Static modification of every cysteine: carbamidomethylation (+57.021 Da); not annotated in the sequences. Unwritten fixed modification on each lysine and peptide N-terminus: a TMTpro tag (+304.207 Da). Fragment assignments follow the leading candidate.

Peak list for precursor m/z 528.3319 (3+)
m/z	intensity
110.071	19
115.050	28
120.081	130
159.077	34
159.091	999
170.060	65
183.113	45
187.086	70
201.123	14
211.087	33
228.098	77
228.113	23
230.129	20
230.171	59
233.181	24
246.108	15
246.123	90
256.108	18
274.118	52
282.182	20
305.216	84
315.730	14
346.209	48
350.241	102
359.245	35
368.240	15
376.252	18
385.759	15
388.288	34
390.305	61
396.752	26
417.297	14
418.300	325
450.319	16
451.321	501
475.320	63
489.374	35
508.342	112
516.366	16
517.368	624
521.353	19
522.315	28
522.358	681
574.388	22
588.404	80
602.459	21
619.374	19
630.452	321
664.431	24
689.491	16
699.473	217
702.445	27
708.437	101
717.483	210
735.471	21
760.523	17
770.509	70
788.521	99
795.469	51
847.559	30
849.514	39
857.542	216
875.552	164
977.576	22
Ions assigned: 159.091 [imm. W] | 522.358 [y2] | 517.368 [b2] | 451.321 [y1] | 418.300 [b1] | 630.452 [b3] | 699.473 [b4-H2O] | 857.542 [b6-H2O] | 717.483 [b4] | 875.552 [b6] | 708.437 [y3] | 788.521 [b5] | 246.123 [internal SW-CO] | 305.216 [intact tag] | 228.098 [internal SAS-H2O] | 770.509 [b5-H2O] | 390.305 [a1] | 274.118 [internal SW] | 795.469 [y4] | 346.209 [y3-NH3(2+)] | 183.113 [internal IS-H2O] | 489.374 [a2] | 159.077 [internal SA] | 847.559 [a6] | 602.459 [a3] | 256.108 [internal SW-H2O] | 760.523 [a5] | 689.491 [a4] | 246.108 [internal SAS] | 201.123 [internal IS]
First choice: LVISASWAK, 99%
Chemical formula: C62[13C]14H125N13[15N]4O18
Monoisotopic mass: 1581.9740 Da
Error: -0.1 ppm
Bonds covered: 8 of 8
Source protein: Exocyst complex component 4 (EXOC4, Q96A65)
Protein positions: 633-641
Protein's organism: Homo sapiens
Observed mass: 1581.974 Da
Residues whose order the peaks leave open: none

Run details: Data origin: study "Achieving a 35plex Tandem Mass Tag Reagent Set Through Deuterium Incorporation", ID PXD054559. The sample analysed here came from Homo sapiens. The sample: material: cells. The proteins were cleaved with trypsin. Which fragmentation method? HCD.